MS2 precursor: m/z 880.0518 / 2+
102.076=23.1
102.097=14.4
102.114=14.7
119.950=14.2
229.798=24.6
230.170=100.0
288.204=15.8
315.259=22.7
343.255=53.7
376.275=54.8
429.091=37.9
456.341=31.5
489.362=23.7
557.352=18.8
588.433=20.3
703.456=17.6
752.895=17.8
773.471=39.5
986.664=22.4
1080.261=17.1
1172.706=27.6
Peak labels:
intact tag 230.17
a_1 315.26
b_1 343.26
y_1 376.28
b_2 456.34
y_2 489.36
y_3 588.43
y_4 703.46
b_5 773.47
y_7 986.66
Hits:
* [TMT6plex]-ILTTDGLIDVIK[TMT6plex] 99%
Modifications: a TMT 6/10/11-plex tag on the N-terminus and a TMT 6/10/11-plex tag on K12
Molecular formula: C75[13C]8H145N15[15N]2O23
Mass error: -1.0 ppm
Share of listed intensity explained: 63%
Cleavages seen: 7 of 11
Protein's organism: Rattus norvegicus

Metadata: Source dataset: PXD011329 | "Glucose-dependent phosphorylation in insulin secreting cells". This sample is of Rattus norvegicus origin. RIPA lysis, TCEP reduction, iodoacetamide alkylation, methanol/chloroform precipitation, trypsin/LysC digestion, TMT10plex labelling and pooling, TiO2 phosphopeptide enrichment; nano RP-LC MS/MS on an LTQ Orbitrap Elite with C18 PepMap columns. Sample conditions: strain: INS-1E; material: cell lysate; medium: Krebs-Ringer bicarbonate HEPES buffer; multiplexed conditions: high glucose 16.7 mM and low glucose 2.5 mM at 5, 30 and 60 min. For digestion, trypsin was used. Data were collected on LTQ Orbitrap Elite.